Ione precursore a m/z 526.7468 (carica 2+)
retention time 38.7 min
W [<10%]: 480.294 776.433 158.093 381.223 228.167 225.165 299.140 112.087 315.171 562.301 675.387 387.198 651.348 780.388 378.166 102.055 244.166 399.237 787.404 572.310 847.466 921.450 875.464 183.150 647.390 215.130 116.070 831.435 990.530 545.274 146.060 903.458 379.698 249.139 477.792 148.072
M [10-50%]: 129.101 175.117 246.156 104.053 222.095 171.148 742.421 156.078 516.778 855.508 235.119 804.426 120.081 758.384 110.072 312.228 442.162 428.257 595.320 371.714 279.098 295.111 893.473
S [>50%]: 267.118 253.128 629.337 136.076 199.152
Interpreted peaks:
156.078  y1 +H
253.128  y2 +P
381.223  y3 +K
480.294  y4 +V
595.320  y5 +D
758.384  y6 +Y
379.698  y6²⁺
921.450  y7 +Y
295.111  b2 +MY
235.119  y2-H2O
267.118  a2
378.166  int(YDV)
442.162  int(YYD)
104.053  imm(M)
110.072  imm(H)
136.076  imm(Y)
Proposed sequence: MYYDVKPH
Estimated probability: 99%
Lower-ranked matches: n/a
Modifications: none
Chemical formula: C49H69N11O13S
Monoisotopic mass: 1051.4797 Da
Mass error: -0.6 ppm
Explained intensity: 38%
Order taken from the database: none
Likely also present: RIEYIEAR (2+), giving y1 175.117, y2 246.156, b3 399.237, b4 562.301, y5 651.348, b5 675.387, y6 780.388, b6 804.426, b7 875.464, y7 893.473

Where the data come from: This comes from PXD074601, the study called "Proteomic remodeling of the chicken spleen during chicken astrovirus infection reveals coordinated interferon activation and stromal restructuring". Organism of origin: Gallus gallus. Conditions of this sample: strain: specific-pathogen-free White Leghorn; material: spleen; time: 4 days post-infection. The sample was digested using trypsin. Instrument: Q Exactive.